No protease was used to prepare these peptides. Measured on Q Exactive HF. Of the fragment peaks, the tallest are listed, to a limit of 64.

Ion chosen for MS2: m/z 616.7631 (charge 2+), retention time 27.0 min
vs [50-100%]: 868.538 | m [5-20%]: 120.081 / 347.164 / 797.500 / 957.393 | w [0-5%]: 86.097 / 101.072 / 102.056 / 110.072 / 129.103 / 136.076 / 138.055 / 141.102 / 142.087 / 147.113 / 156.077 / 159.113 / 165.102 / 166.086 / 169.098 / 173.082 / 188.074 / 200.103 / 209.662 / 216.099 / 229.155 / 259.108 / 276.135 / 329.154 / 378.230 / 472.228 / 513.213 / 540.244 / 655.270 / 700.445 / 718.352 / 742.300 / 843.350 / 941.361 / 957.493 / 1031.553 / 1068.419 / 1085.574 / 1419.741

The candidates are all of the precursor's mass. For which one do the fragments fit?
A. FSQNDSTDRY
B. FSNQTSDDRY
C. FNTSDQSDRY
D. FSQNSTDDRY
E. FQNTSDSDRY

The answer is E. Per candidate, the matched b and y ions number 0 for A, 1 for B, 1 for C, 0 for D and 6 for E.

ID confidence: confident, 99%
Peak annotations: 540.244 is y4; 655.270 is y5; 742.300 is y6; 843.350 is y7; 957.393 is y8; 276.135 is b2; 1068.419 is y9-17; 259.108 is b2-17; 101.072 is imm Q; 120.081 is imm F; 136.076 is imm Y